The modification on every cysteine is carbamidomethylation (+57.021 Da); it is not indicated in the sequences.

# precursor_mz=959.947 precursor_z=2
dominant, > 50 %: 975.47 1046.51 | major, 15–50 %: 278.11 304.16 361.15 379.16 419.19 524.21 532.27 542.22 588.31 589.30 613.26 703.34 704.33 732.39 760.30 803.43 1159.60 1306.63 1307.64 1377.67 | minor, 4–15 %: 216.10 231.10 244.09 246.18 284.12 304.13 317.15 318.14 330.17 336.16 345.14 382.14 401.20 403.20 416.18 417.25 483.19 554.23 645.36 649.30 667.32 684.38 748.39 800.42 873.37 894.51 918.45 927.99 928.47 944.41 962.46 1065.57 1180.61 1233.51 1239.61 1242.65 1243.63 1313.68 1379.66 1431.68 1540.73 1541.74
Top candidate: [+43.0058]-YATYAM[+15.9949]LAGDASILDER
How sure: 90%
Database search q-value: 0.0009 | Protein: Allophycocyanin beta chain (apcB, Q01952) | Organism: Synechocystis sp. | Order not fixed by the main ion series: Y1-A2, E16-R17
Peaks accounted for: y2 (304.16), y3 (419.19), y4 (532.27), y5 (645.36), y6 (732.39), y7 (803.43), y8 (918.45), y9 (975.47), y10 (1046.51), y11 (1159.60), y12 (1306.63), y13 (1377.67), y14 (1540.73), b2 (278.11), b3 (379.16), b4 (542.22), b5 (613.26), b6 (760.30), b7 (873.37), b8 (944.41), y13-64 (1313.68), b3-18 (361.15), b4-18 (524.21), AGD internal (244.09), ATY-18 internal (318.14), ATY internal (336.16), YAM[+15.9949] internal (382.14), AM[+15.9949]LA internal (403.20), TYAM[+15.9949] internal (483.19), y12+i (1307.64), y14+i (1541.74)

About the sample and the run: Organism(s): Synechocystis sp. PCC 6803 substr. GT-S. The sample: treatment: BS3 chemical cross-linking. Cleavage enzyme: trypsin. Run on Q Exactive HF.